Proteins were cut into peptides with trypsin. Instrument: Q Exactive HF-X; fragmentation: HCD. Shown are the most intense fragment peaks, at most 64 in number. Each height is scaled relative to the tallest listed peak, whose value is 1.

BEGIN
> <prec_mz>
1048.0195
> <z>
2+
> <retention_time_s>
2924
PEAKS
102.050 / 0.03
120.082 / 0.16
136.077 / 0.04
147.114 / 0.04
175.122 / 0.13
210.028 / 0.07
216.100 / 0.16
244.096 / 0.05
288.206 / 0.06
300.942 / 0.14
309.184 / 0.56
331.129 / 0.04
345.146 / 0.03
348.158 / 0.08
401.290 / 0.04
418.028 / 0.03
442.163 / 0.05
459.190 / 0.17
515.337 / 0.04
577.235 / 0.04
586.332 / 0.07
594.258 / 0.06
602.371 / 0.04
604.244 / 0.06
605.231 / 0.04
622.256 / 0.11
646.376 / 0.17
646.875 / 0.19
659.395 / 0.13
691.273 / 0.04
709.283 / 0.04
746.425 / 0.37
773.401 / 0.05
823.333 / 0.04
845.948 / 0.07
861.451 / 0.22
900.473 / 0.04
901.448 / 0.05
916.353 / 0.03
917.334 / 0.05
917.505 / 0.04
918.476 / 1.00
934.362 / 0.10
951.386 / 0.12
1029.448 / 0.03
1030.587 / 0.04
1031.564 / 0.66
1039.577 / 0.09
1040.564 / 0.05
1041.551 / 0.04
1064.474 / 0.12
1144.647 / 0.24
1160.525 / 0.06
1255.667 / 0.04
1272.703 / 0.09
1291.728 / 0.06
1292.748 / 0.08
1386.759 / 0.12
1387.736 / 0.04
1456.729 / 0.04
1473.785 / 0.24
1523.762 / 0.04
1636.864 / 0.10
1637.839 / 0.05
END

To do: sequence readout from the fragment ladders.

The precursor, m/z 1048.0195 with charge state 2+, has neutral mass 2094.024 Da.

y series, reading in from the C-terminus, initial value water plus a proton (19.018):
y1 175.122: +156.104 = R
y2 288.206: +113.084 = L/I
y3 401.290: +113.084 = L/I
y4 515.337: +114.047 = N
y5 602.371: +87.034 = S
y6 659.395: +57.024 = G
y7 746.425: +87.030 = S
y8 861.451: +115.026 = a gap consistent with D
y9 918.476: +57.025 = G
y10 1031.564: +113.088 = L/I
y11 1144.647: +113.083 = L/I
y12 1272.703: +128.056 = Q
y13 1386.759: +114.056 = N
y14 1473.785: +87.026 = S
y15 1636.864: +163.079 = Y
Whole peptide (MH+) minus the last y ion: 458.17 = an unresolved gap

b series, read from the N-terminus, starting from a proton (1.007):
b2 216.100: +215.093 = a gap that could be N + T, or Q + S
b3 331.129: +115.029 = D
b4 459.190: +128.061 = Q
b5 622.256: +163.066 = Y
b6 709.283: +87.027 = S
b7 823.333: +114.050 = N
b8 951.386: +128.053 = Q
b9 1064.474: +113.088 = L/I

These steps get as far as [215.093 Da]DQYSNQLLG[115.026 Da]SGSNLLR, leaving the gaps open. I and L are not distinguished.

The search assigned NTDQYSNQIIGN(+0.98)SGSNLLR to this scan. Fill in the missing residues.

215.093 = NT (calculated 215.091)
115.026 = N(+0.98) (calculated 115.027)
The peptide's calculated mass is 2093.998 Da.

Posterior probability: 0.99
Peak annotations: immonium Y 136.08, y1 175.12, b2 216.10, internal DQ 244.10, y2 288.21, b3 331.13, internal TDQ 345.15, y3 401.29, b4-17 442.16, b4 459.19, y4 515.34, a5 594.26, y5 602.37, b5-18 604.24, b5-17 605.23, b5 622.26, y6 659.40, b6-18 691.27, b6 709.28, y7 746.43, b7 823.33, y8 861.45, y9-18 900.47, y9-17 901.45, y9 918.48, b8-17 934.36, b8 951.39, y10 1031.56, b9 1064.47, y11 1144.65, b10-17 1160.53, y12-17 1255.67, y12 1272.70, y13 1386.76, y14 1473.79, y15 1636.86